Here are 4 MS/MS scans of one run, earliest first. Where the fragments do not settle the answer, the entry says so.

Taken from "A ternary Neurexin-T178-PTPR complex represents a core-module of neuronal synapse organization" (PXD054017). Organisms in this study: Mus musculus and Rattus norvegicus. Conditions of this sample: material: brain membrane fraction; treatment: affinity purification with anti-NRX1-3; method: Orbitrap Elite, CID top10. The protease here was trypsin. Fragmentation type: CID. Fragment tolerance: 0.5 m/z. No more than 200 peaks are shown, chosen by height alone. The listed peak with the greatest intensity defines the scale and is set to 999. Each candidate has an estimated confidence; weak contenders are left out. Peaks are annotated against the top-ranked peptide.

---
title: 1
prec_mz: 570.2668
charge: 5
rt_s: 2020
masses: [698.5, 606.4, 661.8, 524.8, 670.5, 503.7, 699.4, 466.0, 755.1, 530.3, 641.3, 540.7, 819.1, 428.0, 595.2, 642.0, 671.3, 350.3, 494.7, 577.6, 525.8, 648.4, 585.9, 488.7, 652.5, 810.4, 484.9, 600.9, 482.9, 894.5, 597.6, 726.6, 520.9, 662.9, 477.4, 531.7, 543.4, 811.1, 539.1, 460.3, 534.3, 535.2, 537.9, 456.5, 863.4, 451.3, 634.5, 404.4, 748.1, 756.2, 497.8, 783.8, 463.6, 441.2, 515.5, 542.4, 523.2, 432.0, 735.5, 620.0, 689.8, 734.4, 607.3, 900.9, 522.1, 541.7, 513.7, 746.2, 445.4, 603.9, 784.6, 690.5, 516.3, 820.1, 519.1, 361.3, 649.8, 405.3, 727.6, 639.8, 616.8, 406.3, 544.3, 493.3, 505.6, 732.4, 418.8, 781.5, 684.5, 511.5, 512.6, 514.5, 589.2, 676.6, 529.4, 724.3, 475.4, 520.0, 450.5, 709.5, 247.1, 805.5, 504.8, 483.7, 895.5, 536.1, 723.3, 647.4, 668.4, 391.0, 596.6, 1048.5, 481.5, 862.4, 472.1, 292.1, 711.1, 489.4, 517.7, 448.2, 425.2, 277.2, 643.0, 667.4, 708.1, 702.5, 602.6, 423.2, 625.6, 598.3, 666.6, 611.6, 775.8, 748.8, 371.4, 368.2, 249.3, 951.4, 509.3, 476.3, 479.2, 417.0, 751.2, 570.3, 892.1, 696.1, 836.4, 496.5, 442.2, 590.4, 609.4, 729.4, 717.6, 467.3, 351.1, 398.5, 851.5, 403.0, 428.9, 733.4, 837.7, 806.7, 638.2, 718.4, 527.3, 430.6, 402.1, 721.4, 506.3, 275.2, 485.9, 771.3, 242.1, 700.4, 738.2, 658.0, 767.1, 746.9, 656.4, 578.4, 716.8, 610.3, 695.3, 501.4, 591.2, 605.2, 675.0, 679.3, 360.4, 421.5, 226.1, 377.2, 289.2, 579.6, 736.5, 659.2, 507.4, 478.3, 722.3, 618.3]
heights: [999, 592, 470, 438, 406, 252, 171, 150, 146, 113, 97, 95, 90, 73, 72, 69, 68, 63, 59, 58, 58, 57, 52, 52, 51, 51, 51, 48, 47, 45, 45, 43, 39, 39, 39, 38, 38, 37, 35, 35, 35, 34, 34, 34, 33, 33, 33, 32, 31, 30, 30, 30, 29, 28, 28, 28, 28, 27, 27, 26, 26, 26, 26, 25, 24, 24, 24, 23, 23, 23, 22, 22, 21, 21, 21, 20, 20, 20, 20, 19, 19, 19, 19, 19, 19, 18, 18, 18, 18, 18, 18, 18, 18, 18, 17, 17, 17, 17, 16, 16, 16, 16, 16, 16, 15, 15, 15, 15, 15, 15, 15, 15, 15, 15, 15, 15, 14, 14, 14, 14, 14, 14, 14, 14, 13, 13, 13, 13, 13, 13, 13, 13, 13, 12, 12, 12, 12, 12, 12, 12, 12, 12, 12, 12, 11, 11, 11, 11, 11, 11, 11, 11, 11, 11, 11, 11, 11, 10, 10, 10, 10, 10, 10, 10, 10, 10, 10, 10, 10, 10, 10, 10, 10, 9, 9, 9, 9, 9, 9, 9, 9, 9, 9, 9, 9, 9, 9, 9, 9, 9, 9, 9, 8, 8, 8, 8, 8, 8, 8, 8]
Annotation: y9^2+ 524.8 | y10^2+ 606.4 | y11^2+ 670.5 | b12^2+ 641.3 | b13^2+ 698.5 | b13^3+ 466.0 | b14^2+ 755.1 | b14^3+ 503.7 | b15^2+ 819.1
Peptide: AGIPQHHPPM[Oxidation]AQNLQYPDDSDDEKK (high)
Mods: oxidation on M10
Matched intensity: 40%

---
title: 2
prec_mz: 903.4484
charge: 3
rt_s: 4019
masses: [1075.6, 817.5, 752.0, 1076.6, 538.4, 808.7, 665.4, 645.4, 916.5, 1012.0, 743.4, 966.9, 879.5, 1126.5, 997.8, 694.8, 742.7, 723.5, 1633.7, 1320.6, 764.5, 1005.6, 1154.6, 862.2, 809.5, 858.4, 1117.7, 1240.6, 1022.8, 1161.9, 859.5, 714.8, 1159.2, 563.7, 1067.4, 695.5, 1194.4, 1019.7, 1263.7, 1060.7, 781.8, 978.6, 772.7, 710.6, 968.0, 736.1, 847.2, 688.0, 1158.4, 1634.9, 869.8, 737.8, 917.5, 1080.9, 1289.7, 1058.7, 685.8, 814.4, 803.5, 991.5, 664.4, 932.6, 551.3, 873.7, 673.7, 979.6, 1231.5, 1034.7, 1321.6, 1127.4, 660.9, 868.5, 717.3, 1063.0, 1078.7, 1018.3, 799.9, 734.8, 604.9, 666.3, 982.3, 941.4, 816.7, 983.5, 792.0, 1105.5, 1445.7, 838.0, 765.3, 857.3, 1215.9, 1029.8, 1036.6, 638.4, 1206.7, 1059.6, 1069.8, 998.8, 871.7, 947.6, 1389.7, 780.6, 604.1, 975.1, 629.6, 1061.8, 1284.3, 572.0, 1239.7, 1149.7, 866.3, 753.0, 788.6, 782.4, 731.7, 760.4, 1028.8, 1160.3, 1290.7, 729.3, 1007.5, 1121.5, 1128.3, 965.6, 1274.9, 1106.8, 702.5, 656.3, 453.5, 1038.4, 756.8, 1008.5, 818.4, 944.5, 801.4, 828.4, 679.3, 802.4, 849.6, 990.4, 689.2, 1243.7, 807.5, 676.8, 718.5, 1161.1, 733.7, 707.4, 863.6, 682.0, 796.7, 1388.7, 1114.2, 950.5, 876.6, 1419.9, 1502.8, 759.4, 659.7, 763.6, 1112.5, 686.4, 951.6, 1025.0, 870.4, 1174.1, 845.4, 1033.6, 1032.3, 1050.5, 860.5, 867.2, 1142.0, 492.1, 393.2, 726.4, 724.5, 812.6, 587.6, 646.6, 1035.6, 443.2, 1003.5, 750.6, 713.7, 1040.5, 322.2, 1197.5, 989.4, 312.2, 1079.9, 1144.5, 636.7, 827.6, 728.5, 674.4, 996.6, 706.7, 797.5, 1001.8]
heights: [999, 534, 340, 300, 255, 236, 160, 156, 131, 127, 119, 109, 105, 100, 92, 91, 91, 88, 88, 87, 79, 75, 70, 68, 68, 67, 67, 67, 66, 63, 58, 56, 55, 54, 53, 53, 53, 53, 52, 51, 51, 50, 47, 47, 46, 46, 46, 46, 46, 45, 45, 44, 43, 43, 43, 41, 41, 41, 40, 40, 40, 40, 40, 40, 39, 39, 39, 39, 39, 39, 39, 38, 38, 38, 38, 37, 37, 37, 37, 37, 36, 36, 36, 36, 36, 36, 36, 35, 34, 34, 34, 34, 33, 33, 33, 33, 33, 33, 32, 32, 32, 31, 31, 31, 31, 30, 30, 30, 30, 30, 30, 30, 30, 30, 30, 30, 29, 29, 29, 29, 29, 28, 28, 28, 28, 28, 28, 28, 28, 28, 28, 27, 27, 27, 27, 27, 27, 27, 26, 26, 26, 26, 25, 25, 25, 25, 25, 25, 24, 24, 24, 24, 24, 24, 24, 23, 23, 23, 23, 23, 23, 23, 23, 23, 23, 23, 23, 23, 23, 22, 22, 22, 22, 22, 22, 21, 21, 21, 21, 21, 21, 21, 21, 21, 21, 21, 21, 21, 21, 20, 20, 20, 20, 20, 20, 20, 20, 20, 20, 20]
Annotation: y2 322.2 | y3 393.2 | y5 551.3 | y6 665.4 | y7 764.5 | y8 879.5 | y10 1075.6 | y10^2+ 538.4 | y13 1320.6 | b7 845.4 | b8 916.5 | b10 1126.5 | b11 1289.7 | b11^2+ 645.4 | b12 1388.7 | b12^2+ 694.8 | b13 1445.7 | b13^2+ 723.5 | b14 1502.8 | b14^2+ 752.0 | b15 1633.7 | b15^2+ 817.5 | b15-H2O^2+ 808.7 | y6 iso1 666.3 | y7 iso1 765.3 | b8 iso1 917.5 | y10 iso1 1076.6 | b10 iso1 1127.4 | b11 iso1 1290.7 | y13 iso1 1321.6 | b15 iso1 1634.9
Peptide: HYTLNSEAPLYVGGMPVDVNSAAFR (high)
Mods: none
Matched intensity: 41%

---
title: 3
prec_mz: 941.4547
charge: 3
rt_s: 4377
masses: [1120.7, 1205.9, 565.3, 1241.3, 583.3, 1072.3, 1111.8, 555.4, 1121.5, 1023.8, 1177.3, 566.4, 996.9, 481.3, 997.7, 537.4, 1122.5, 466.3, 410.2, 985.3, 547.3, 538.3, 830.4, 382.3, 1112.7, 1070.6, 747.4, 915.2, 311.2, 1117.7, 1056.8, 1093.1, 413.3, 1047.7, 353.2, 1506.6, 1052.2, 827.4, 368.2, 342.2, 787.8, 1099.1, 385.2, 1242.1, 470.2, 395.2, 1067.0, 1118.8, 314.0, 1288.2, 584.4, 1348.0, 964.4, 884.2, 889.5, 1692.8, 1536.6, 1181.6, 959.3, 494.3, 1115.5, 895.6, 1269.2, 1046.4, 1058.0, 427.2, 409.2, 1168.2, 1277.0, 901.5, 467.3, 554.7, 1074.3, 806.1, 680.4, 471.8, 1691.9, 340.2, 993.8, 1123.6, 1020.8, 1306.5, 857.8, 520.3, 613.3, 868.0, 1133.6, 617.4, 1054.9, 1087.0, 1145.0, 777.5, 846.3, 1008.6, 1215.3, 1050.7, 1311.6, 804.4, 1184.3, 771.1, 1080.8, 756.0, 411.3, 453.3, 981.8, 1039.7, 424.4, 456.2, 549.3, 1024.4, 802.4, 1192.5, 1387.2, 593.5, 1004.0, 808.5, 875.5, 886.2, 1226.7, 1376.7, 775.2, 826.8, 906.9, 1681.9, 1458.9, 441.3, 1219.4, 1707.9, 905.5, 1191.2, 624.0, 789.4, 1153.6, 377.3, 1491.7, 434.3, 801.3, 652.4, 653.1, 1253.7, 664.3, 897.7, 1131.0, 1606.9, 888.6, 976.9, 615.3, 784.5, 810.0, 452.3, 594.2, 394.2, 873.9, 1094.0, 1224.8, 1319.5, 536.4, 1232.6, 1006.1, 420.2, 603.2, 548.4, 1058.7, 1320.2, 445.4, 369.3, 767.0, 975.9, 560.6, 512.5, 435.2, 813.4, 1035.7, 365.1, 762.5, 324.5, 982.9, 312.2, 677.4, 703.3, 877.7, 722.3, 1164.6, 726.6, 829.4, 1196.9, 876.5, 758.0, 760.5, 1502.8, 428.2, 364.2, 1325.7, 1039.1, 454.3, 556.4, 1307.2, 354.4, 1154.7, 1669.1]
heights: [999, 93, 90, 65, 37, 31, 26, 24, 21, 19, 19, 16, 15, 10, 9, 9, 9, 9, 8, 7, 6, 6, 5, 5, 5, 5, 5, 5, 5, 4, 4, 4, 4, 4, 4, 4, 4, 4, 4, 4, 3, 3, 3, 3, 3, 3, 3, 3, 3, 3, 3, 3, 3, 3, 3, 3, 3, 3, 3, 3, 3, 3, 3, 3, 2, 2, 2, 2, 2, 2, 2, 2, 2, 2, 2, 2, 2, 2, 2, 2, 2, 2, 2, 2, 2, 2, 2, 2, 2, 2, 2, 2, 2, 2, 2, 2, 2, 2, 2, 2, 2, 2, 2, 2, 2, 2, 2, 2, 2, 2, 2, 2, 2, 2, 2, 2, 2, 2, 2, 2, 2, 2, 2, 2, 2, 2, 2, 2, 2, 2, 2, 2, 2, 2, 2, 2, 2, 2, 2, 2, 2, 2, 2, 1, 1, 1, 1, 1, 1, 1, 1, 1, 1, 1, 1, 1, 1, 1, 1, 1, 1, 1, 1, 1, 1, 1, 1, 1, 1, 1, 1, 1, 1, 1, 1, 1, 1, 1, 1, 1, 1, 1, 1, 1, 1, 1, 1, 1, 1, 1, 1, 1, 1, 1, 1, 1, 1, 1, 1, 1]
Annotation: y18^2+ 1072.3 | y19^2+ 1120.7 | y21^2+ 1205.9 | y22^2+ 1241.3 | b8 583.3 | b8-H2O 565.3 | a8 555.4 | b8-H2O iso1 566.4 | b8 iso1 584.4
Peptide: GGAGVAGLPPPPWAETTWIYHDGEDTK (low)

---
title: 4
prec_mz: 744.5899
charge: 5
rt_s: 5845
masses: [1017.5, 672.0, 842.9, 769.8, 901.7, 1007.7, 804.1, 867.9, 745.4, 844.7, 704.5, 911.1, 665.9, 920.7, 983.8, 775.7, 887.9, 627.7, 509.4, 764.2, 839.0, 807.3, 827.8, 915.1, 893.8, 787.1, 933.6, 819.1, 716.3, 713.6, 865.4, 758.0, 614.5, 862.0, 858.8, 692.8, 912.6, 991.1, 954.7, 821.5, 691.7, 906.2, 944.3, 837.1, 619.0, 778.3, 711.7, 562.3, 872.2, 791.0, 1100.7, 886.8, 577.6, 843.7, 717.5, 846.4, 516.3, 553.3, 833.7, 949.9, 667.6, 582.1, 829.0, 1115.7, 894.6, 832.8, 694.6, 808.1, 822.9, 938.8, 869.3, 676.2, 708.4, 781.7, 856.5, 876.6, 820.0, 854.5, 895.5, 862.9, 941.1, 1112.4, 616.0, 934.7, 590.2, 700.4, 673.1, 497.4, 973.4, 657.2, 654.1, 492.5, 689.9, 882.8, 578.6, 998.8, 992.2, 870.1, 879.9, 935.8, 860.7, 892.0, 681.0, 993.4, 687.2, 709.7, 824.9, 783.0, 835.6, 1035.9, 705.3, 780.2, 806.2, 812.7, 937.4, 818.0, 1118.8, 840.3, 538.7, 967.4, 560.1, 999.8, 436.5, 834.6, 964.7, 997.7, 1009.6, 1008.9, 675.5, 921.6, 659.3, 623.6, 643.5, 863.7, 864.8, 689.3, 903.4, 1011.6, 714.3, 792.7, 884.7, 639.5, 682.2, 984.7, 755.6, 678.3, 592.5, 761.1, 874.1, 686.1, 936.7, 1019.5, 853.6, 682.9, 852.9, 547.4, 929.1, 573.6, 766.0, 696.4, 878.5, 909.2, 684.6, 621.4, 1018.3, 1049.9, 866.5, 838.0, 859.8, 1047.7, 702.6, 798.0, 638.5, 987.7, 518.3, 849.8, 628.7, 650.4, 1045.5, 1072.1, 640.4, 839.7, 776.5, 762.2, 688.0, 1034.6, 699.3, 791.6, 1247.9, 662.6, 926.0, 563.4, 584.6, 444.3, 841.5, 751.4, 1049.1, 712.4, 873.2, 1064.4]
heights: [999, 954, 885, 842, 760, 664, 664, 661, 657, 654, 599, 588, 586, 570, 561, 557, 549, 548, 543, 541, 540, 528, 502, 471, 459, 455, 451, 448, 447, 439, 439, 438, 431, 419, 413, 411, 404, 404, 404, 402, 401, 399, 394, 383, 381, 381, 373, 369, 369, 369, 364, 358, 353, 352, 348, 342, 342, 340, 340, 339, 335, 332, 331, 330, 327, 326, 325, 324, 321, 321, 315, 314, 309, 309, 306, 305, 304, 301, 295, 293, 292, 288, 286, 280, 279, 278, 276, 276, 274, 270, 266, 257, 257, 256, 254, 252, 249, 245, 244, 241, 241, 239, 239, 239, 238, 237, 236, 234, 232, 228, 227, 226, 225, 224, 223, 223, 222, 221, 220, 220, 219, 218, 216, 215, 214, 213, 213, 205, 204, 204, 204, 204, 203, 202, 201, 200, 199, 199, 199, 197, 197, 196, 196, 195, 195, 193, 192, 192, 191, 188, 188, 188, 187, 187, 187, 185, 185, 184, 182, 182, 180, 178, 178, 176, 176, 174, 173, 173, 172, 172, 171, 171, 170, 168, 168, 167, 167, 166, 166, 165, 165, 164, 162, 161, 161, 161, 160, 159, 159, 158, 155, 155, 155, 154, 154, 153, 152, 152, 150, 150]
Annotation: y4 444.3 | y6 704.5 | y7 791.6 | y8 920.7 | y9 1017.5 | y10 1118.8 | y16^2+ 911.1 | b16^2+ 893.8 | b18^2+ 1007.7 | y8 iso1 921.6
Peptide: MKIHGVVAFKC[Carbamidomethyl]ENVATLDPITFETPESFISLPK (fairly high)
Mods: carbamidomethylation on C11
Matched intensity: 8%